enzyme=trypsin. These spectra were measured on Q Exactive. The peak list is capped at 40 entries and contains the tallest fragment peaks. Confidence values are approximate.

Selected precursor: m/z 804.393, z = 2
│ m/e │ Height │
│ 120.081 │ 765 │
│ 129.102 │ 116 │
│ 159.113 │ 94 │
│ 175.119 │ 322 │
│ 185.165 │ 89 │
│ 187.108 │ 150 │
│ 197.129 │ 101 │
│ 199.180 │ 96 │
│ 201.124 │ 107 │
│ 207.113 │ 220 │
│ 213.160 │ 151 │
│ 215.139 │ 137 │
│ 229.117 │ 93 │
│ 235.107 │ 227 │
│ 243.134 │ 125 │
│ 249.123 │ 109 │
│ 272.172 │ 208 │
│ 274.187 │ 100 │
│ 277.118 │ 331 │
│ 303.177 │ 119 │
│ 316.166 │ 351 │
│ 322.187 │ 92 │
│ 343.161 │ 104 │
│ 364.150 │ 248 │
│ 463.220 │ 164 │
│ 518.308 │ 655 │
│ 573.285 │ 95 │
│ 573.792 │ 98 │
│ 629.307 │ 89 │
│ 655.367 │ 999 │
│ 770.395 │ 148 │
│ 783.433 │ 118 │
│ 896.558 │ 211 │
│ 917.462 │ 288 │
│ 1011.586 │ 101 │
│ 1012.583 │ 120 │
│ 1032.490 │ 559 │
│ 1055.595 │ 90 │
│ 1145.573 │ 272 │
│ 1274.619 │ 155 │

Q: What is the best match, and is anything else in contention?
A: VSFEIDFDHPVFR (99%)

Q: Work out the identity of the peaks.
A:
Imm-F 120.081
a2 159.113
y1 175.119
b2 187.108
internal PV 197.129
internal ID-CO 201.124
internal SF-CO 207.113
internal EI-CO 215.139
internal ID 229.117
internal SF 235.107
internal EI 243.134
internal FE-CO 249.123
internal FE 277.118
b3-H2O 316.166
y2 322.187
internal SFE 364.150
b4 463.220
y4 518.308
y9++ 573.285
y9++ iso1 573.792
y5 655.367
y6 770.395
y7 917.462
y8 1032.490
y9 1145.573
y10 1274.619

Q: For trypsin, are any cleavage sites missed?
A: The peptide contains none.

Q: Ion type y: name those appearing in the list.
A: y1, y2, y4, y5, y6, y7, y8, y9 and y10.

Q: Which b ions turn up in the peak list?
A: b2 and b4.